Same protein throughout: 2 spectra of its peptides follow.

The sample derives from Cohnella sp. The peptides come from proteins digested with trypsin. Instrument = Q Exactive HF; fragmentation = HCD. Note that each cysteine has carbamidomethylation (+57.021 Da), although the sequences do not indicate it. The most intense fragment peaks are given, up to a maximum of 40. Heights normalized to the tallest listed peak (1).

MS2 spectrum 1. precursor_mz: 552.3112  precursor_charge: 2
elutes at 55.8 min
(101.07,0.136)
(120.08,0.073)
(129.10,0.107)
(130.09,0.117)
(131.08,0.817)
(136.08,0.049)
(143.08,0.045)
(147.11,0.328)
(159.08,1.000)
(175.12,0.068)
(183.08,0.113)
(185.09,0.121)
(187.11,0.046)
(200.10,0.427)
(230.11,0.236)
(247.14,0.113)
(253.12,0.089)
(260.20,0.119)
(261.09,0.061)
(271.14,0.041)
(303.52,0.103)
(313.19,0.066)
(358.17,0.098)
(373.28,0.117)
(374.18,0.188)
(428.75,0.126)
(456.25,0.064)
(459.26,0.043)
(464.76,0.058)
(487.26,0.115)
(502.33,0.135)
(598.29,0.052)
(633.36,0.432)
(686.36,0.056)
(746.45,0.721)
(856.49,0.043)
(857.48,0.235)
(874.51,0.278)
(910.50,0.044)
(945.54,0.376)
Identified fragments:
147.11 y(1)+
260.20 y(2)+
373.28 y(3)+
502.33 y(4)+
633.36 y(5)+
746.45 y(6)+
874.51 y(7)+
945.54 y(8)+
159.08 b(2)+
230.11 b(3)+
358.17 b(4)+
129.10 y(1)-H2O+
130.09 y(1)-NH3+
856.49 y(7)-H2O+
857.48 y(7)-NH3+
428.75 y(7)-H2O++
464.76 y(8)-NH3++
131.08 a(2)+
143.08 AA internal
200.10 AQ internal
261.09 ME internal
271.14 AAQ internal
313.19 AQL internal
374.18 LME internal
487.26 LMEL internal
101.07 imm(Q)
Candidate: SAAQLMELIK, 99%

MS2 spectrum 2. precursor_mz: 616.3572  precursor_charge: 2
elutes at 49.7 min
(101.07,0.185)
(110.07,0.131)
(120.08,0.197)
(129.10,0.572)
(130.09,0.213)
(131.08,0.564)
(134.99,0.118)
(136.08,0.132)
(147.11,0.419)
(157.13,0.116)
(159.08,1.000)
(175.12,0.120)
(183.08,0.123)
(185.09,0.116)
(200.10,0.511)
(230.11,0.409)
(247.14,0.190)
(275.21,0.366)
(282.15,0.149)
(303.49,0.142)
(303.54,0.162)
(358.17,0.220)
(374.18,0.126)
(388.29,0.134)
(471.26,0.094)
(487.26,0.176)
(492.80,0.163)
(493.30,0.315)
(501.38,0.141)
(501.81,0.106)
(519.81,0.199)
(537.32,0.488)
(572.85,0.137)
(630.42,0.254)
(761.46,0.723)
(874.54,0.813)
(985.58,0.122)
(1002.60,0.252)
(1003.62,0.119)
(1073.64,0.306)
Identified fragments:
147.11 y(1)+
275.21 y(2)+
388.29 y(3)+
501.38 y(4)+
630.42 y(5)+
761.46 y(6)+
874.54 y(7)+
1002.60 y(8)+
501.81 y(8)++
1073.64 y(9)+
537.32 y(9)++
572.85 y(10)++
159.08 b(2)+
230.11 b(3)+
358.17 b(4)+
471.26 b(5)+
129.10 y(1)-H2O+
130.09 y(1)-NH3+
985.58 y(8)-NH3+
492.80 y(8)-H2O++
493.30 y(8)-NH3++
131.08 a(2)+
200.10 AQ internal
374.18 LME internal
487.26 LMEL internal
101.07 imm(Q)
Candidate: SAAQLMELIKK, 99%

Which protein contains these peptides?
Dihydroxy-acid dehydratase (ilvD, A0ABT6TIQ8, Cohnella hashimotonis).

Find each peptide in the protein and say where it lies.
SAAQLMELIK (232-241), SAAQLMELIKK (232-242).

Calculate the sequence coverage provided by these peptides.
11 of 556 residues (2%).